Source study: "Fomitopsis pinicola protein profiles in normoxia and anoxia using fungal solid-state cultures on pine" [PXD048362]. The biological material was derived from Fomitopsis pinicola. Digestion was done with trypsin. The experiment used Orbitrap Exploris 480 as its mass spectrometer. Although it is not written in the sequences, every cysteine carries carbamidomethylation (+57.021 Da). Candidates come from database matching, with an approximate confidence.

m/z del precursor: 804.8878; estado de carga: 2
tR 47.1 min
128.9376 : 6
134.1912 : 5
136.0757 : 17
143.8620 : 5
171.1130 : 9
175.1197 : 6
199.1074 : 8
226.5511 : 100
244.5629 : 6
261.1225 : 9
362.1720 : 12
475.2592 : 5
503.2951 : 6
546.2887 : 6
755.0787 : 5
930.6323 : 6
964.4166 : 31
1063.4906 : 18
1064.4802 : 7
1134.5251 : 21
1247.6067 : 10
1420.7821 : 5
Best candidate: TPYLAVGCEDQTVR, probability 0.99
Modifications: only the fixed ones
Precursor error: -0.2 ppm
Share of listed intensity explained: 52%
Bond coverage: 7 of 13
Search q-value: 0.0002
Neutral mass: 1607.761 Da
Residues whose order the peaks leave open: T1-P2, G7-D10, Q11-V13
Interpreted peaks: y1 175.1197, y4 503.2951, y8 964.4166, y9 1063.4906, y10 1134.5251, y11 1247.6067, b2 199.1074, b3 362.1720, b4 475.2592, b5 546.2887, a2 171.1130, int(PY) 261.1225, immonium Y 136.0757